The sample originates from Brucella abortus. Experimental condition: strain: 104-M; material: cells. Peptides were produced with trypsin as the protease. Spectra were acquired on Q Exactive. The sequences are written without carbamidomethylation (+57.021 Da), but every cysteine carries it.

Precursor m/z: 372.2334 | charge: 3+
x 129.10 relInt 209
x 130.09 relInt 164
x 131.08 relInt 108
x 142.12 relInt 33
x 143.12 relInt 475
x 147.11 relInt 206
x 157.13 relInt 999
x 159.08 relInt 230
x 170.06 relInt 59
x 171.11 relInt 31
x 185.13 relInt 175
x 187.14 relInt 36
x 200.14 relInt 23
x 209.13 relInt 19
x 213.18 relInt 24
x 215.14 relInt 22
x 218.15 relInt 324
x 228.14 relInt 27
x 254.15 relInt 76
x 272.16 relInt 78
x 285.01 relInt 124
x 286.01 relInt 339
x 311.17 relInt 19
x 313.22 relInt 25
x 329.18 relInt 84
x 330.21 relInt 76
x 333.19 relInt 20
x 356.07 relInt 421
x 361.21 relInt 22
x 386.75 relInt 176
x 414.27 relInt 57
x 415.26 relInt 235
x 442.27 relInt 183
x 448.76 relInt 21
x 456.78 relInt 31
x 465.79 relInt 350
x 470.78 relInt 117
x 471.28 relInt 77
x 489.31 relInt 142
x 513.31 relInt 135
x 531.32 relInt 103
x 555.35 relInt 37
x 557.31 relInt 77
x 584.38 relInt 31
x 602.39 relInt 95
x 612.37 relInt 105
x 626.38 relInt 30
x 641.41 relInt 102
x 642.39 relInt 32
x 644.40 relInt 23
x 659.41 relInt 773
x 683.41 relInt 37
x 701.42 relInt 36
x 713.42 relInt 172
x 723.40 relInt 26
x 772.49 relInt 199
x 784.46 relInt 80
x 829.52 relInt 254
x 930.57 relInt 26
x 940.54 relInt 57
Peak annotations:
  147.11 y1
  218.15 y2
  489.31 y5
  930.57 y9
  465.79 y9^2
  185.13 b2
  626.38 b6
  130.09 y1-NH3
  200.14 y2-H2O
  456.78 y9-H2O^2
  157.13 a2
  254.15 int. TLG-H2O
  272.16 int. TLG
  311.17 int. AEK-H2O
  329.18 int. AEK
  442.27 int. LAEK
Peptide matches: {"LALAEKTLGAK": "90%"}
Mods: none; Monoisotopic mass: 1113.6758 Da; Matched intensity: 35%; Protein match: SoxG, sarcosine oxidase, gamma subunit (soxG, Q57FF0); Protein's organism: Brucella abortus; Precursor neutral mass: 1113.678 Da; Order not fixed by the main ion series: L1-A2, L3-K6, T7-G9